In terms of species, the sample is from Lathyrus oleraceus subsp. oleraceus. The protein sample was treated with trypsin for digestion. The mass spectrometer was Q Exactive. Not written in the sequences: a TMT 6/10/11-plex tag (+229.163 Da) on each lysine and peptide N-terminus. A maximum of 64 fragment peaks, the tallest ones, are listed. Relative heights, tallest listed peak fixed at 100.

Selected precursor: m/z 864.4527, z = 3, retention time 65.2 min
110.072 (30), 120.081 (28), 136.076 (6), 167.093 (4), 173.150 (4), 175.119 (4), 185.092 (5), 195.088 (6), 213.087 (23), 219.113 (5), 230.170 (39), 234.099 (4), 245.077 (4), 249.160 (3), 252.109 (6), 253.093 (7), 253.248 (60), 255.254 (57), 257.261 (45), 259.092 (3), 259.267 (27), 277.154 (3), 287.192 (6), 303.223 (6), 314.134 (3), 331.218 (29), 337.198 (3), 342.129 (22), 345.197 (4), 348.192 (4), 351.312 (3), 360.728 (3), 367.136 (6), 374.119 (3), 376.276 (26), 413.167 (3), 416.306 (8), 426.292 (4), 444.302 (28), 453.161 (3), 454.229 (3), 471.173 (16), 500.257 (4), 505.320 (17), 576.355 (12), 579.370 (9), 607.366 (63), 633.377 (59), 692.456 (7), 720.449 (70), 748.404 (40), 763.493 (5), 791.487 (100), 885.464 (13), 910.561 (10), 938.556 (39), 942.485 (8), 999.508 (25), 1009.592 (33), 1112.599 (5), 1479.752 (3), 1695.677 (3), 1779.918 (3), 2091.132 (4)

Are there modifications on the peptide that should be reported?
The answer is no.

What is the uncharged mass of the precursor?
2590.336 Da. Working: subtract the proton mass 1.00728 from the m/z, then multiply by 3.

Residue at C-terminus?
It is lysine (K).

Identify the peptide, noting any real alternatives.
TIYLAFAPDEEIGGHDGAEK (confidence 99%)

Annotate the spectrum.
376.276 → y1+
505.320 → y2+
576.355 → y3+
633.377 → y4+
748.404 → y5+
885.464 → y6+
942.485 → y7+
999.508 → y8+
500.257 → y8++
1112.599 → y9+
331.218 → b1+
444.302 → b2+
607.366 → b3+
720.449 → b4+
791.487 → b5+
938.556 → b6+
1009.592 → b7+
1479.752 → b11+
426.292 → b2-H2O+
303.223 → a1+
416.306 → a2+
579.370 → a3+
692.456 → a4+
763.493 → a5+
910.561 → a6+
167.093 → internal GH-CO
185.092 → internal PD-CO
195.088 → internal GH
213.087 → internal PD
219.113 → internal AF
245.077 → internal DE
249.160 → internal IY-CO
252.109 → internal GGH
253.093 → internal HD
259.092 → internal EE
277.154 → internal IY
342.129 → internal PDE
348.192 → internal YLA
367.136 → internal GGHD
374.119 → internal DEE
413.167 → internal APDE
471.173 → internal PDEE
110.072 → immonium H
120.081 → immonium F
136.076 → immonium Y
230.170 → cleaved tag

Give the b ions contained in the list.
b1, b2, b3, b4, b5, b6, b7 and b11.